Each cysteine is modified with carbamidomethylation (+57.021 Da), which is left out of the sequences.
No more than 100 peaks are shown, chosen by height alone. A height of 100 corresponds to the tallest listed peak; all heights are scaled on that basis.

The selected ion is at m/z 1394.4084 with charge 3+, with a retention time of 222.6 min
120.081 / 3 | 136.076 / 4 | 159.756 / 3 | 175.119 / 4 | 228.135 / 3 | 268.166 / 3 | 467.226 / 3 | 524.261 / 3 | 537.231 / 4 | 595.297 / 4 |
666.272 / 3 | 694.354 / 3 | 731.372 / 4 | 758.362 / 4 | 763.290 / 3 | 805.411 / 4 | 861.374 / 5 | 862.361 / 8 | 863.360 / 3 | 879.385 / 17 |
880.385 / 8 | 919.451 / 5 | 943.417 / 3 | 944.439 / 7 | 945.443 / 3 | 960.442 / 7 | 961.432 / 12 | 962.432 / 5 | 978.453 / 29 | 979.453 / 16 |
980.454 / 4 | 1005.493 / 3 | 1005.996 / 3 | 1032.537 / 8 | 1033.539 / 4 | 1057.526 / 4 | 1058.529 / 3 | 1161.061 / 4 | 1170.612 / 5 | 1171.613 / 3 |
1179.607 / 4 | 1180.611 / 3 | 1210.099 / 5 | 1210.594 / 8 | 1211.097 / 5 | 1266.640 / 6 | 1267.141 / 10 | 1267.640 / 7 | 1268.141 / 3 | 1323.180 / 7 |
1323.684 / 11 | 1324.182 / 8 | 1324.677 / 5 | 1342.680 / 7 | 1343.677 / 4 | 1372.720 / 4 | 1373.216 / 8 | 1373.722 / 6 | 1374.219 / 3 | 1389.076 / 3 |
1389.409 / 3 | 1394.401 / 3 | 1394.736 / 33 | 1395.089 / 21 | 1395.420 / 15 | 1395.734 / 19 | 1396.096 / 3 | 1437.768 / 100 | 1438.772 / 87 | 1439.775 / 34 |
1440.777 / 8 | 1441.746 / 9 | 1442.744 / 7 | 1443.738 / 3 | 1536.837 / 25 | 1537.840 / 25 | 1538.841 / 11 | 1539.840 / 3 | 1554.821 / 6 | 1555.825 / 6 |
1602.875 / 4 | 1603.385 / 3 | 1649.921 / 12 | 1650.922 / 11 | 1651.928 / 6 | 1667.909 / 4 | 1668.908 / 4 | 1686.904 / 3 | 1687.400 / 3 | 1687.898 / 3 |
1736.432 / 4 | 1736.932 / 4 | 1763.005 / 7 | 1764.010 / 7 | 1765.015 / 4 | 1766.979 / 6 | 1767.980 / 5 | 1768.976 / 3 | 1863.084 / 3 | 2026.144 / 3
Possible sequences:
- SYTNAENVVPTSTFSAINLFYVLLVPAVILWYAYWR	confident
Modifications: none
Calculated mass: 4180.1714 Da
Precursor error: +7.6 ppm
Explained intensity: 60%
Neutral mass: 4180.203 Da
Residues the ladder does not order: S1-A5, N7-V8, P10-V22, P26-V28, Y34-W35
Annotated peaks: 175.119 y1, 524.261 y3, 595.297 y4, 758.362 y5, 944.439 y6, 1057.526 y7, 1170.612 y8, 1437.768 y11, 1536.837 y12, 1649.921 y13, 1763.005 y14, 537.231 b5, 666.272 b6, 879.385 b8, 978.453 b9, 763.290 b7-NH3, 861.374 b8-H2O, 862.361 b8-NH3, 960.442 b9-H2O, 961.432 b9-NH3, 1394.401 precursor³⁺, 228.135 IN internal, 268.166 VPA internal, 120.081 imm. F, 136.076 imm. Y, 863.360 b8-NH3 iso1, 880.385 b8 iso1, 945.443 y6 iso1, 962.432 b9-NH3 iso1, 979.453 b9 iso1, 980.454 b9 iso2, 1058.529 y7 iso1, 1171.613 y8 iso1, 1438.772 y11 iso1, 1439.775 y11 iso2, 1440.777 y11 iso3, 1537.840 y12 iso1, 1538.841 y12 iso2, 1539.840 y12 iso3, 1650.922 y13 iso1, 1651.928 y13 iso2, 1764.010 y14 iso1, 1765.015 y14 iso2

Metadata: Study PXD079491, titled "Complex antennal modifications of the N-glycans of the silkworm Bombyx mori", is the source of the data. The sample was sourced from Bombyx mori. Sample conditions: extract: HILIC glycopeptide enrichment, trypsin in-solution digest. Protease: trypsin. Fragmentation: HCD; instrument: Q Exactive HF.